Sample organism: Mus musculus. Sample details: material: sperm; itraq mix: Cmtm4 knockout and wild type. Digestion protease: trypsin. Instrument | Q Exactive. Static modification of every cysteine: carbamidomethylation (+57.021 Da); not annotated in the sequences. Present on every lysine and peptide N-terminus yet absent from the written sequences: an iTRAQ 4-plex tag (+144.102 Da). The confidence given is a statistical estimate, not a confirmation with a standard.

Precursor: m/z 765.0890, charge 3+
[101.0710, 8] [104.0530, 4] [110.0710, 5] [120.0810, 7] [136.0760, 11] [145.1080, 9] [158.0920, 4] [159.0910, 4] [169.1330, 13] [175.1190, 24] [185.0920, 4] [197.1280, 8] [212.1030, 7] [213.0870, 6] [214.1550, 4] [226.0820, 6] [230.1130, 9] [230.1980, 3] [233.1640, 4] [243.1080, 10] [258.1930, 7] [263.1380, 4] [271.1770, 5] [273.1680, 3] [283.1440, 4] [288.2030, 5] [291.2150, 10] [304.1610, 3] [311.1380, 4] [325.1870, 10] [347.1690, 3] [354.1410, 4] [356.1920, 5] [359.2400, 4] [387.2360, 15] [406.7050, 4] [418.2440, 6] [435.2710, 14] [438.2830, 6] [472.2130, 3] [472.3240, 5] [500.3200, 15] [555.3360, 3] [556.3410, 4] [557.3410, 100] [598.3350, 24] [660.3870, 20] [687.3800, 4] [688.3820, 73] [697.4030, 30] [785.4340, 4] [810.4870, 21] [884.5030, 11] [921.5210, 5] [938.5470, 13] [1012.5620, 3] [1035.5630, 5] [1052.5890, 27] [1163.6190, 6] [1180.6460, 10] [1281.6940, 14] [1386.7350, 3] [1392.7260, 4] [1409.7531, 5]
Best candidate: LELGMPVQTQNQIVYFIR, 0.99
Modifications: only the fixed ones | Formula: C102[13C]3H169N26[15N]O28S | Intensity explained: 88% | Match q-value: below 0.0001 | Protein's organism: Mus musculus
Ion assignments: {"b4": 557.3410, "b5": 688.3820, "y5": 697.4030, "y8": 1052.5890, "y1": 175.1190, "y4": 598.3350, "y6": 810.4870, "a5": 660.3870, "b2": 387.2360, "b3": 500.3200, "y10": 1281.6940, "y3": 435.2710, "int(PV-CO)": 169.1330, "y7": 938.5470, "b7": 884.5030, "immonium Y": 136.0760, "int(PVQ)": 325.1870, "y9": 1180.6460, "int(QN)": 243.1080, "int(QT)": 230.1130, "tag ion": 145.1080, "int(PV)": 197.1280, "immonium Q": 101.0710, "immonium F": 120.0810, "int(QT-H2O)": 212.1030, "b1": 258.1930, "y9-NH3": 1163.6190, "y3-NH3": 418.2440, "a3": 472.3240, "y2": 288.2030, "y2-NH3": 271.1770, "y8-NH3": 1035.5630, "y7-NH3": 921.5210, "y11": 1409.7531, "int(NQI)": 356.1920, "b6": 785.4340, "y11-NH3": 1392.7260, "int(YF)": 311.1380, "int(VY)": 263.1380, "int(YF-CO)": 283.1440, "y1-NH3": 158.0920, "a2": 359.2400, "immonium M": 104.0530, "b8": 1012.5620, "a1": 230.1980, "int(QTQN)": 472.2130}